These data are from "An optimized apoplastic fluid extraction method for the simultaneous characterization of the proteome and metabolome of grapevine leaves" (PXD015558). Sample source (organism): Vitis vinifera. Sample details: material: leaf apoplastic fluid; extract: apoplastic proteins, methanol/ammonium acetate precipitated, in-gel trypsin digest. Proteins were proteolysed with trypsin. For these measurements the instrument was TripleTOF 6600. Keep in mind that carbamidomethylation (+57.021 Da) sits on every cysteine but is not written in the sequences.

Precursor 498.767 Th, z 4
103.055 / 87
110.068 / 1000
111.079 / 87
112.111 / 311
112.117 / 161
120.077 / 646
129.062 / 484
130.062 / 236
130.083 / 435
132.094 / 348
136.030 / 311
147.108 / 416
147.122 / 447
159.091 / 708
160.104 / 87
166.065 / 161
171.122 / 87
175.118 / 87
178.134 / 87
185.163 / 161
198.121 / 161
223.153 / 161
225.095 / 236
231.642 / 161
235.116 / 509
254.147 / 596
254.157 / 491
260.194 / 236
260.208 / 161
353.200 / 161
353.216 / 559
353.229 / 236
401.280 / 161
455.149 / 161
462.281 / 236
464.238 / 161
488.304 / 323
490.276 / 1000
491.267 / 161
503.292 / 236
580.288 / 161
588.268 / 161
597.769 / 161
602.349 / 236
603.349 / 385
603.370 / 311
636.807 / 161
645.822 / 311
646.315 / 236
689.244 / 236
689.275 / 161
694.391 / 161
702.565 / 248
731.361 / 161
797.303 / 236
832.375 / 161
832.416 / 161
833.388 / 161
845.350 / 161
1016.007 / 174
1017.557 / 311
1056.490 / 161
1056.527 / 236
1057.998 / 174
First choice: (+26.02)-LNVHLVPHSHDDVGWLK [toss-up]; (+26.02)-INVHLVPHSHDDVGWLK [toss-up]
The sequence fits with Ile and with Leu.
Fragment ions for the first candidate: immonium H = 110.068, b4+ = 490.276, immonium W = 159.091, b2+ = 254.147, b3+ = 353.216, y1-NH3+ = 130.083, y1+ = 147.108, a1+ = 112.111, b5+ = 603.370, y11++ = 645.822, y2+ = 260.194, a4+ = 462.281, y4+ = 503.292, y5+ = 602.349, y11++ iso1 = 646.315, y9+ = 1056.527, int SHDD = 455.149, b12+++ = 464.238, y15+++ = 580.288, y10-H2O++ = 588.268, y11-H2O++ = 636.807, y7+ = 832.416